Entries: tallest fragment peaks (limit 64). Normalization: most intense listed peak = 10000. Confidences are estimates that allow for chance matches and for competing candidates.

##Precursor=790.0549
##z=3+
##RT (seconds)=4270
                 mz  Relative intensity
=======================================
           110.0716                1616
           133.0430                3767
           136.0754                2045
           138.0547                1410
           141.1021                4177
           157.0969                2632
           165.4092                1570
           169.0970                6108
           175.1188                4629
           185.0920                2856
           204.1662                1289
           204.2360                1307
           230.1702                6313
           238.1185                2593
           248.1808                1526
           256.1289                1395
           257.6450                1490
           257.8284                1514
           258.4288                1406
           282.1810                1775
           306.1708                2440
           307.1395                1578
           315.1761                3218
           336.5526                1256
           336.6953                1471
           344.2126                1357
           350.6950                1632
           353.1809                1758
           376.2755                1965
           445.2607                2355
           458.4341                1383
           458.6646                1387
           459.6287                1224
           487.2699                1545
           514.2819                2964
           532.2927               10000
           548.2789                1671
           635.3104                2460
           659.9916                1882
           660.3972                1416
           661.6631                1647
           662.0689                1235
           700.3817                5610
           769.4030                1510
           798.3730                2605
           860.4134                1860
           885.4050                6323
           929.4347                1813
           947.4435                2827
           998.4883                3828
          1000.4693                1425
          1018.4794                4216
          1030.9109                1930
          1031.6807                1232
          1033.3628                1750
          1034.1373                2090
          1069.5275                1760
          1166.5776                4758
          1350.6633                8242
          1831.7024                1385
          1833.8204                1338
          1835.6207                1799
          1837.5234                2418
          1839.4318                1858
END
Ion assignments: 133.0430 (immonium C(cam)); 136.0754 (immonium Y); 141.1021 (internal PA-CO); 157.0969 (internal SP-CO); 169.0970 (internal PA); 175.1188 (y1); 185.0920 (internal SP); 230.1702 (cleaved tag); 238.1185 (internal SPA-H2O); 256.1289 (internal SPA); 282.1810 (internal PAL); 315.1761 (y3-H2O); 344.2126 (b1); 353.1809 (internal APSP); 445.2607 (b2); 514.2819 (b3-H2O); 532.2927 (b3); 548.2789 (y6); 635.3104 (y7); 700.3817 (b5); 798.3730 (y8); 860.4134 (b6); 885.4050 (y9); 929.4347 (b7-H2O); 947.4435 (b7); 998.4883 (y10); 1000.4693 (b8-H2O); 1018.4794 (b8); 1069.5275 (y11); 1166.5776 (y12); 1350.6633 (y14)
Possible peptides:
- (tmt)-NTSPAC(cam)SAPSPALSYSSAGSAR - 99%
Modified residues: a TMT 6/10/11-plex tag on the N-terminus and carbamidomethylation on C6
Molecular formula: C95[13C]4H159N28[15N]O36S
Precursor error: +4.3 ppm
Share of listed intensity explained: 68%
Neutral mass: 2367.143 Da

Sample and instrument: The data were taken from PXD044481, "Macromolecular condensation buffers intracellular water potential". The sample comes from Mus musculus. The sample: material: primary lung fibroblasts; tmt channels: control, hypoosmotic, hyperosmotic, low temperature, high temperature (duplicates) mixed in one run. Enzymatic digestion was performed using trypsin. Setup: Q Exactive, HCD.